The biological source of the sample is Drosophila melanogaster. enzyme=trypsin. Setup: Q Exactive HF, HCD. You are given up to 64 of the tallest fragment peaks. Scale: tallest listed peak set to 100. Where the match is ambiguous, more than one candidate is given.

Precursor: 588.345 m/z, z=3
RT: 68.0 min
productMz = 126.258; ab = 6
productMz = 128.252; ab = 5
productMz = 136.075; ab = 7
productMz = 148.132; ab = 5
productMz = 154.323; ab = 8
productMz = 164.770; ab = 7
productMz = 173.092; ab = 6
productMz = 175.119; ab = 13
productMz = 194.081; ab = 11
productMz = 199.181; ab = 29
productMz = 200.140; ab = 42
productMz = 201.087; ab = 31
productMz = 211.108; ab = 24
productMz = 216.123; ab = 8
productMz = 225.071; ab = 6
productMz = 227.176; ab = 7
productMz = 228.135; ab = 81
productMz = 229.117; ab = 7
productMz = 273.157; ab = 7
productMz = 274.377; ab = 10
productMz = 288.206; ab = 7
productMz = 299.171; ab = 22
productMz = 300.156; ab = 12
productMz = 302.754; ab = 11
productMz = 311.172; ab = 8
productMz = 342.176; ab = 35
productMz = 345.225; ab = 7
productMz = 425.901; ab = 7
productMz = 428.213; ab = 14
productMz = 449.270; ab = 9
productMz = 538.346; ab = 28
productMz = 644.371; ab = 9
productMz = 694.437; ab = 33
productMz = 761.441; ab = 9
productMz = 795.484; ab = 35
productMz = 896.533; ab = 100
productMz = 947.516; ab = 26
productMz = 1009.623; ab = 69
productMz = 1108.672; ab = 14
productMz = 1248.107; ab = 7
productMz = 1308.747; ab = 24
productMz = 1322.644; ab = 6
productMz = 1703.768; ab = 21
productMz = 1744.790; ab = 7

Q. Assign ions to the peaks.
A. y1 +R 175.12, y2 +L 288.21, y4 +HI 538.35, y6 +GV 694.44, y7 +T 795.48, y8 +T 896.53, y9 +L 1009.62, b2 +VQ 228.14, b3 +N 342.18, b2-NH3 211.11, a2 200.14, int. AE-CO 173.09, int. IL-CO 199.18, int. AE 201.09, int. IL 227.18, int. EV 229.12, int. NIA 299.17, int. AEV 300.16, int. NIAE 428.21

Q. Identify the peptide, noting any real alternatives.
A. VQNIAEVLTTGVHILR
Certainty: 99%

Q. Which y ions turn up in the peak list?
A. y1, y2, y4, y6, y7, y8 and y9.